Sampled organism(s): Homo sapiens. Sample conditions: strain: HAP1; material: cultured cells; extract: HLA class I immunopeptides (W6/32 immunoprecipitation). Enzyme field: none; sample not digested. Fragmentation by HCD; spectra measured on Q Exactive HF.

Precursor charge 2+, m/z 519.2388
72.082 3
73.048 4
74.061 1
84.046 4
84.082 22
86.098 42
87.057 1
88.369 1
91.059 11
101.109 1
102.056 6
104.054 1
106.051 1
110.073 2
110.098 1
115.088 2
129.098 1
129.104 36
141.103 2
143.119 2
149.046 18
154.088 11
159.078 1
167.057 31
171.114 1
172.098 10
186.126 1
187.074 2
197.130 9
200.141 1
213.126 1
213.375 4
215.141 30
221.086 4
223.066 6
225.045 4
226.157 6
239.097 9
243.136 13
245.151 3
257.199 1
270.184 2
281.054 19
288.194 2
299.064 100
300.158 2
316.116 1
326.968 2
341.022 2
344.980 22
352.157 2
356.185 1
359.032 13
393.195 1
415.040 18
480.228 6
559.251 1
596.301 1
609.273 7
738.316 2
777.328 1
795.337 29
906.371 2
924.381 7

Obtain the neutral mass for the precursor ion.
1036.463 Da [(m/z − 1.00728) × 2].

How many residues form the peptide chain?
Residues: 9.

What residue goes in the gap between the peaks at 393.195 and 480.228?
The gap comes to 87.033. The residue that fits is serine (S), residue mass 87.032.

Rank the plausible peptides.
LEGEESRMS
Confidence: near certain, 99%
Not ruled out: nothing close

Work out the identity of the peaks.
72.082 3 ?
73.048 4 ?
74.061 1 ?
84.046 4 Imm-E-H2O
84.082 22 ?
86.098 42 Imm-L/I
87.057 1 ?
88.369 1 ?
91.059 11 ?
101.109 1 ?
102.056 6 Imm-E
104.054 1 Imm-M
106.051 1 y1
110.073 2 ?
110.098 1 ?
115.088 2 ?
129.098 1 ?
129.104 36 ?
141.103 2 ?
143.119 2 ?
149.046 18 ?
154.088 11 ?
159.078 1 ?
167.057 31 ?
171.114 1 ?
172.098 10 ?
186.126 1 ?
187.074 2 ?
197.130 9 ?
200.141 1 ?
213.126 1 ?
213.375 4 ?
215.141 30 a2
221.086 4 ?
223.066 6 ?
225.045 4 ?
226.157 6 ?
239.097 9 ?
243.136 13 b2
245.151 3 ?
257.199 1 ?
270.184 2 ?
281.054 19 ?
288.194 2 ?
299.064 100 ?
300.158 2 b3
316.116 1 int EGE
326.968 2 ?
341.022 2 ?
344.980 22 ?
352.157 2 ?
356.185 1 ?
359.032 13 ?
393.195 1 y3
415.040 18 ?
480.228 6 y4
559.251 1 ?
596.301 1 ?
609.273 7 y5
738.316 2 y6
777.328 1 y7-H2O
795.337 29 y7
906.371 2 y8-H2O
924.381 7 y8

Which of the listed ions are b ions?
b2 and b3.